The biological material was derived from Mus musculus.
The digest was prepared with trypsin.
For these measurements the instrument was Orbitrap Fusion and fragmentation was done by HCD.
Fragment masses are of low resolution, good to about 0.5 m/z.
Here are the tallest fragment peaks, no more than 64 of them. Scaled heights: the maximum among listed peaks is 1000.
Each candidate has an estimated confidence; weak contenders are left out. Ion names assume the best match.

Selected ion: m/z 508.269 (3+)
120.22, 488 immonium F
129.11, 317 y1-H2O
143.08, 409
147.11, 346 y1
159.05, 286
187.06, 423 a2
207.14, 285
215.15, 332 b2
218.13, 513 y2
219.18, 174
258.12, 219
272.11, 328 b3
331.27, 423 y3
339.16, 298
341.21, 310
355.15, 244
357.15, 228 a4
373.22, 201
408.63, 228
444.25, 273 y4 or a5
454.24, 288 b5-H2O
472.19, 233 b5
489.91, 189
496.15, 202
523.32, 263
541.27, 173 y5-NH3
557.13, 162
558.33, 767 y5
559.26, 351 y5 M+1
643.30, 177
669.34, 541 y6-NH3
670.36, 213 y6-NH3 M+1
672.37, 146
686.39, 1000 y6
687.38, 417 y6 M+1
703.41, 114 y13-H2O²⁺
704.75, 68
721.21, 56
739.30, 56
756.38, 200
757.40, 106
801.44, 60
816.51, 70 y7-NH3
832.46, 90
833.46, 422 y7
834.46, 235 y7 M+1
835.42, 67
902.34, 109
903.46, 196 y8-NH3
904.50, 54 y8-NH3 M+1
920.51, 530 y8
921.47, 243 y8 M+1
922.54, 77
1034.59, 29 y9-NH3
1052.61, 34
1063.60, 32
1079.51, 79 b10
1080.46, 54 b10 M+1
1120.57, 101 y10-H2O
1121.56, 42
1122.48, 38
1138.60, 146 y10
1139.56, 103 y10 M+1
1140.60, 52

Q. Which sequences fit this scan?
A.
* VDGISMSFQNLLAK - 99%